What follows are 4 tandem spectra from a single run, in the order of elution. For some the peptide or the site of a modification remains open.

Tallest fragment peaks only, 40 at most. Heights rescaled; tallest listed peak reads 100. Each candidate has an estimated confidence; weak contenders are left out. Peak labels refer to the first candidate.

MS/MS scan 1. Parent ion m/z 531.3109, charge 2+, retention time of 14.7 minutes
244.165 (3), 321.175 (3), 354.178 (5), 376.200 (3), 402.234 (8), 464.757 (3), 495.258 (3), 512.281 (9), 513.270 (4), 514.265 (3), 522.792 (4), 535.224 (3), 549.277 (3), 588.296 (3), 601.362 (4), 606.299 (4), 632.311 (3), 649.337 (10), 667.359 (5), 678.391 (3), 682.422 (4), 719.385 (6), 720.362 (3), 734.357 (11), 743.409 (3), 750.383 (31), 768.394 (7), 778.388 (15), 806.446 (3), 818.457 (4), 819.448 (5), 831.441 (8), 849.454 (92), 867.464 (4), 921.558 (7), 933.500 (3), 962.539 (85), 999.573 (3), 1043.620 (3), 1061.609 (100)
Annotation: none
Suggested sequence: no confident match

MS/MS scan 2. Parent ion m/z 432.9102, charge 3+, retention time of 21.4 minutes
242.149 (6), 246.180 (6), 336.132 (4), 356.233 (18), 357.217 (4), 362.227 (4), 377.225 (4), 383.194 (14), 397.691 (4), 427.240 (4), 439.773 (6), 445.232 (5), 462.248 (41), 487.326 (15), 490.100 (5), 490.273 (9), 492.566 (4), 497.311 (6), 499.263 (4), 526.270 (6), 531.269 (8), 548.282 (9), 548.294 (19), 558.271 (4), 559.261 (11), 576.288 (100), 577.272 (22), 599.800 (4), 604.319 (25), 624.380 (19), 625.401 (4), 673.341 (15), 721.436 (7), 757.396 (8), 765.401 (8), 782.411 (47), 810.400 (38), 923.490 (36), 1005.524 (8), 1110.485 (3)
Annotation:
- 246.180: y2
- 487.326: y4
- 624.380: y5
- 721.436: y6
- 462.248: b4
- 576.288: b5
- 673.341: b6
- 810.400: b7
- 923.490: b8
- 526.270: b9++
- 357.217: y3-NH3
- 558.271: b5-H2O
- 559.261: b5-NH3
- 377.225: a3
- 548.294: a5
- 427.240: precursor-NH3+++
- 242.149: internal-IQ
Suggested sequence: RTFGNPHIQVK - 0.99
Monoisotopic mass: 1295.7099 Da | Error: -0.8 ppm | Source protein: DUF3126 domain-containing protein (CCNA_02732, A0A0H3C9V5) | Organism: Caulobacter vibrioides

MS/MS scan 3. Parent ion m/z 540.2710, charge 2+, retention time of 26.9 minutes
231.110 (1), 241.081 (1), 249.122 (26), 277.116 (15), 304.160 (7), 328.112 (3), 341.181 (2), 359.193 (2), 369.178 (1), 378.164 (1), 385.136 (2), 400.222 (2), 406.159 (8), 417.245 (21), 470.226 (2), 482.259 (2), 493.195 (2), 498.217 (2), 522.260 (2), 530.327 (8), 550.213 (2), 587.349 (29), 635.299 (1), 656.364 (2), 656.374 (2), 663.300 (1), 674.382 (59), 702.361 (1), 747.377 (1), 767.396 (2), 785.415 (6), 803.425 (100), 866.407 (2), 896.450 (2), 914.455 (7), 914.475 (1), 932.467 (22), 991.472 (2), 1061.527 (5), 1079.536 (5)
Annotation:
- 304.160: y2
- 417.245: y3
- 530.327: y4
- 587.349: y5
- 674.382: y6
- 803.425: y7
- 932.467: y8
- 277.116: b2
- 406.159: b3
- 493.195: b4
- 550.213: b5
- 663.300: b6
- 400.222: y3-NH3
- 656.374: y6-H2O
- 785.415: y7-H2O
- 914.455: y8-H2O
- 249.122: a2
- 378.164: a3
- 635.299: a6
- 1079.536: precursor
Suggested sequence: FEESGIIER - 0.99
Monoisotopic mass: 1078.5295 Da | Error: -1.9 ppm | Source protein: Ferric uptake regulation protein (fur, A0A0H3C2M1) | Organism: Caulobacter vibrioides

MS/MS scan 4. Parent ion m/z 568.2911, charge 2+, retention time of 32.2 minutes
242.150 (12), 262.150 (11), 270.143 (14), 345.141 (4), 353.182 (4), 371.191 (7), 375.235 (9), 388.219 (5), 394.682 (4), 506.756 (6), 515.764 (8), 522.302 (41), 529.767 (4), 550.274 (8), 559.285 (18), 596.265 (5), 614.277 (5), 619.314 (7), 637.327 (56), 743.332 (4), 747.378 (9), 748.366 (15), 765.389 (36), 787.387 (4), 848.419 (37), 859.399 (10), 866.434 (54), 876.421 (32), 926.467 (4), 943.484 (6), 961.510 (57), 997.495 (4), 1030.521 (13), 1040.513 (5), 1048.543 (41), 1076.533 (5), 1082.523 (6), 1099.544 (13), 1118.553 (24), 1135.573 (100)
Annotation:
- 262.150: y2
- 375.235: y3
- 522.302: y4
- 637.327: y5
- 765.389: y6
- 848.419: y7
- 961.510: y8
- 1048.543: y9
- 371.191: b4
- 614.277: b6
- 619.314: y5-H2O
- 747.378: y6-H2O
- 748.366: y6-NH3
- 1030.521: y9-H2O
- 515.764: y9-H2O++
- 270.143: b3-H2O
- 353.182: b4-H2O
- 596.265: b6-H2O
- 743.332: b7-H2O
- 559.285: precursor-H2O++
- 1135.573: precursor
Suggested sequence: SSIT(-h2o)QDFISR - 0.85
Monoisotopic mass: 1134.5669 Da | Error: +0.6 ppm | Source protein: TonB-dependent receptor (CCNA_00210, A0A0H3C4Q2) | Organism: Caulobacter vibrioides

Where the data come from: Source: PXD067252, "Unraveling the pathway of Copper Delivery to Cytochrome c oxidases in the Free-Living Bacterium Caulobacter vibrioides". The origin of the sample is Caulobacter vibrioides NA1000. Recorded for this sample: strain: NA1000; material: whole cells. The proteins were cleaved with trypsin. The experiment used timsTOF Pro as its mass spectrometer.